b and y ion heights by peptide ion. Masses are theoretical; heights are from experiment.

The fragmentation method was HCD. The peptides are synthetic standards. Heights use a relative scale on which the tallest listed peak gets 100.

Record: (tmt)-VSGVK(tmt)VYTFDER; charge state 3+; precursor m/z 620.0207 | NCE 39
175.119	63	y1
304.162	100	y2
329.239	18	b1
416.271	10	b2
419.188	4	y3
465.313	27	b5^2
473.292	18	b3
514.847	16	b6^2
566.257	3	y4
572.361	14	b4
596.379	10	b7^2
646.903	6	b8^2
667.305	5	y5
720.437	1	b9^2
721.896	2	y10^2
765.412	7	y11^2
777.950	11	b10^2
830.368	8	y6
842.472	3	b11^2
929.436	6	y7
1286.694	2	y8
1529.816	2	y11

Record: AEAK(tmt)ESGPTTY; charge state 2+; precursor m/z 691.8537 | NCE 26
201.087	11	b2
283.129	39	y2
481.229	41	y4
500.269	11	b8^2
538.251	32	y5
550.793	34	b9^2
591.814	20	y9^2
601.317	81	b10^2
625.283	16	y6
629.382	32	b4
754.325	10	y7
758.425	66	b5
845.457	90	b6
902.478	100	b7
1100.578	41	b9
1182.620	11	y9

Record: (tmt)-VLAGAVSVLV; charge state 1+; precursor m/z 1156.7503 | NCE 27
231.170	5	y2
329.239	28	b1
330.239	7	y3
442.323	26	b2
513.360	41	b3
570.381	16	b4
641.418	59	b5
740.487	85	b6
827.519	43	b7
828.519	100	y9
926.587	37	b8
1039.671	22	b9

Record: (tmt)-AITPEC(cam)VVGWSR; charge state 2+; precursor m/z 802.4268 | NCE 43
175.119	31	y1
262.151	10	y2
301.207	100	b1
414.291	51	b2
448.230	6	y3
505.252	13	y4
515.339	45	b3
604.320	10	y5
703.389	6	y6
741.434	17	b5
863.419	16	y7
901.465	17	b6
992.462	3	y8
1000.534	5	b7
1089.515	25	y9
1099.602	3	b8
1156.623	2	b9
1190.562	8	y10
1303.646	6	y11

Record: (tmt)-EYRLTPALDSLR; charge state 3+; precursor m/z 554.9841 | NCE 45
175.119	100	y1
288.203	8	y2
339.692	30	b3^2
359.213	50	b1
375.235	81	y3
386.222	3	y7^2
396.234	2	b4^2
446.758	8	b5^2
490.262	14	y4
495.285	5	b6^2
522.276	23	b2
530.803	21	b7^2
587.345	8	b8^2
603.346	14	y5
644.859	33	b9^2
652.870	6	y11^2
674.383	25	y6
678.377	2	b3
688.375	3	b10^2
771.436	37	y7
872.484	6	y8
985.568	6	y9
989.562	2	b6
1060.599	4	b7
1288.710	3	b9

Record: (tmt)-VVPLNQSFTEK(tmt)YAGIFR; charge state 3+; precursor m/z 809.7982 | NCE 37
175.119	27	y1
322.187	5	y2
329.239	100	b1
428.307	84	b2
435.271	2	y3
492.293	8	y4
525.360	4	b3
542.329	6	y7^2
563.330	8	y5
606.851	2	y8^2
638.444	17	b4
657.374	2	y9^2
726.393	9	y6
730.909	2	y10^2
752.487	10	b5
774.425	3	y11^2
838.454	3	y12^2
851.501	2	b11^2
880.545	3	b6
895.475	7	y13^2
952.017	4	y14^2
967.577	2	b7
997.062	2	b14^2
1000.544	21	y15^2
1050.078	5	y16^2
1083.651	7	y7
1127.138	2	b16^2
1212.694	4	y8
1313.741	7	y9
1344.736	2	b10
1460.810	5	y10
1547.842	6	y11
1675.901	2	y12
1789.943	3	y13
1903.027	1	y14

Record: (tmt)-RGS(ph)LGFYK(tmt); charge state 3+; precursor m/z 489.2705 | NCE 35
193.639	7	b1^2
222.150	16	b2^2
270.173	10	y2^2
305.649	28	b3^2
343.707	4	y3^2
376.276	82	y1
386.271	4	b1
390.702	26	b5^2
443.293	3	b2
464.236	11	b6^2
539.339	100	y2
545.768	4	b7^2
686.407	31	y3
743.429	42	y4
780.397	3	b5
856.513	17	y5

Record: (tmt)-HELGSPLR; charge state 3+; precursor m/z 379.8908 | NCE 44
175.119	48	y1
184.118	19	b1^2
193.132	7	y3^2
248.639	8	b2^2
288.203	15	y2
305.182	1	b3^2
333.692	2	b4^2
367.229	100	b1
385.256	23	y3
472.288	7	y4
496.272	30	b2
529.309	26	y5
609.356	1	b3
642.393	3	y6
666.377	1	b4

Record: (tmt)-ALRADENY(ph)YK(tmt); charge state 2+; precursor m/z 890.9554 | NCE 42
301.207	93	b1
376.276	80	y1
378.732	7	b5^2
414.291	49	b2
443.253	3	b6^2
500.275	9	b7^2
539.339	29	y2
570.393	35	b3
621.789	3	b8^2
641.430	18	b4
756.457	100	b5
782.369	6	y3
885.499	13	b6
896.412	7	y4
999.542	7	b7
1140.481	3	y6
1211.518	3	y7
1242.572	3	b8